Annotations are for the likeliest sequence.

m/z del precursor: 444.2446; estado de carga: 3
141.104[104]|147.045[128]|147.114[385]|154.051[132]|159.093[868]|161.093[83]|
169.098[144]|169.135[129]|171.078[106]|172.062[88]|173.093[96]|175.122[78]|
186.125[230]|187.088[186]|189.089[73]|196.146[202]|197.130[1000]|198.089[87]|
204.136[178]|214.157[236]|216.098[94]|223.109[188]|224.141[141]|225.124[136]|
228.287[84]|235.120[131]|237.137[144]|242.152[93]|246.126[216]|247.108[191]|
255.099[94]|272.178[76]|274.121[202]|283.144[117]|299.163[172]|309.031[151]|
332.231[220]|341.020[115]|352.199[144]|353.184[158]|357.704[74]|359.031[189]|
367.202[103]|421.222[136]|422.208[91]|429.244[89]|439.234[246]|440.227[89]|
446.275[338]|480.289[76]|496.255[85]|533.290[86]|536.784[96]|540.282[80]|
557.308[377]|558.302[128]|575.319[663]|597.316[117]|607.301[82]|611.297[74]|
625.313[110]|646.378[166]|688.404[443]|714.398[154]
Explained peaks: y1 +K 147.11; y2 +K(cam) 332.23; y3 +N 446.28; y4 +E 575.32; y5 +I 688.40; b2 +QI 242.15; y3-NH3 429.24; y4-H2O 557.31; y8-NH3++ 536.78; b2-H2O 224.14; b2-NH3 225.12; b3-H2O 352.20; b3-NH3 353.18; b4-H2O 439.23; b5-H2O 625.31; a2 214.16; QS-H2O internal 198.09; QS internal 216.10; SW-CO internal 246.13; SW internal 274.12; imm(W) 159.09
Possible peptides:
* QIQSWIENK(cam)K (possible, 55%)
* QIQSWIENKK(cam) (unlikely, 20%)
* anything else (unlikely, 25%)
The doubt is over which residue is modified.

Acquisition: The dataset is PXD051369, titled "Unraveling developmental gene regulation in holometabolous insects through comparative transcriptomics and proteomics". The sample analysed here came from Bombyx mori. Recorded for this sample: material: whole animal; time: egg, freshly laid (white); stage: egg. The protein sample was treated with trypsin for digestion. Fragment spectra were generated by HCD and measured on Orbitrap Exploris 480.